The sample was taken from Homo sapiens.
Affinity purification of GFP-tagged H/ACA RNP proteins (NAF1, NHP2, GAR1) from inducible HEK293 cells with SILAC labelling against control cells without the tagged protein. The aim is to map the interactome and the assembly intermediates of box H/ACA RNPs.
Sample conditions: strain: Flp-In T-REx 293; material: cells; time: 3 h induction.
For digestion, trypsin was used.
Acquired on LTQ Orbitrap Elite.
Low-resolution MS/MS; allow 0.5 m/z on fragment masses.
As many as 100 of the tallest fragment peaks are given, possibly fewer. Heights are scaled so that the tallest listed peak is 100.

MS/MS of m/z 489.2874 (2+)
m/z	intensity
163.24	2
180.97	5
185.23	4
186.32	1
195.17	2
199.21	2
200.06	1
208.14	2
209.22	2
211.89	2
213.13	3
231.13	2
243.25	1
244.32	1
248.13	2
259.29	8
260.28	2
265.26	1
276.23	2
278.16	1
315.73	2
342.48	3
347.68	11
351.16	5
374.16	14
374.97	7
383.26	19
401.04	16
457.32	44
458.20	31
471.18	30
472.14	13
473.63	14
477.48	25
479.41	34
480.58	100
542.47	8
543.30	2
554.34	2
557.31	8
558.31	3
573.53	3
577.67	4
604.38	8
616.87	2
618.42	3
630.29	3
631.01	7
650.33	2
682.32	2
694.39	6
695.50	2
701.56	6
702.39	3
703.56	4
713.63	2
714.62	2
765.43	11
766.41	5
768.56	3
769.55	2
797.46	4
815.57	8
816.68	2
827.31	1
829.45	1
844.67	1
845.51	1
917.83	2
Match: R(+6)PNPAPGTR(+6)
Chance of being right: 98%
Alternatives: none
Calculated monoisotopic mass: 976.5605 Da
Precursor error: -0.3 ppm
Share of listed intensity explained: 33%
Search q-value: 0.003
Species: Homo sapiens
What each peak is:
  480.58 parent-H2O²⁺
  471.18 b_4
  374.16 b_3
  542.47 b_5
  815.57 y_8
  604.38 y_6
  180.97 y_1
  543.30 b_5 iso1
  816.68 y_8 iso1